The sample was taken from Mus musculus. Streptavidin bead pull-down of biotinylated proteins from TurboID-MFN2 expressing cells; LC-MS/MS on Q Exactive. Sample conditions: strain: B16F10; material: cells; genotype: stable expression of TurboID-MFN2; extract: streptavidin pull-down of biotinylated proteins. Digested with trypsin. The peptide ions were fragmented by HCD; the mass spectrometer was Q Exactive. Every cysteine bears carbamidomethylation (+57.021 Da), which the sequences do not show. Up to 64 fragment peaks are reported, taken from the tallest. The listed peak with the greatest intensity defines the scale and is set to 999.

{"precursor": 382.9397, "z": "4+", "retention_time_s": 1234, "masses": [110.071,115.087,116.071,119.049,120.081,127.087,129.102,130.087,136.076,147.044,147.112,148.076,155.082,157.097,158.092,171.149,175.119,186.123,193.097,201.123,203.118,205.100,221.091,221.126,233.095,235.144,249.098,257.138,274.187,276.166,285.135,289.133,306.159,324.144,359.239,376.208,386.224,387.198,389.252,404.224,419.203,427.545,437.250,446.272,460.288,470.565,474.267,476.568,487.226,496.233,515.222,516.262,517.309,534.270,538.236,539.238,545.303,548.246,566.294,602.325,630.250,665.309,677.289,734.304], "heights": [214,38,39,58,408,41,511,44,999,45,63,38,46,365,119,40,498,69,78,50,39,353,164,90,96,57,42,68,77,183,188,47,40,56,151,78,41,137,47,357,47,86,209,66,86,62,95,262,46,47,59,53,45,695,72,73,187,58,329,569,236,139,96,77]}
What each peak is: y1 +R at 175.119, y2 +V at 274.187, y3 +Y at 437.250, y4 +E at 566.294, y6^2 +GK at 376.208, y10^3 at 427.545, y11^3 +F at 476.568, b3^2 +TFR at 203.118, y1-NH3 at 158.092, b9-NH3^2 at 538.236, a2 at 221.126, FRD internal at 419.203, FRDE internal at 548.246, imm F at 120.081, imm Y at 136.076
ID: TFRDEEGKEYVR, 0.99
PTMs: none; Chemical formula: C66H101N19O23; Calculated monoisotopic mass: 1527.7318 Da; Error: -1.4 ppm; Bonds covered: 8 of 11; Protein match: Transcription initiation factor TFIID subunit 1 (Taf1, Q80UV9); Location: 1191-1202; Precursor neutral mass: 1527.730 Da; Residues whose order the peaks leave open: D4-E6, G7-K8
Probably mixed in: YGADALR (2+), giving b2 at 221.091, y3 at 359.239, y4 at 474.267, y5 at 545.303, y6 at 602.325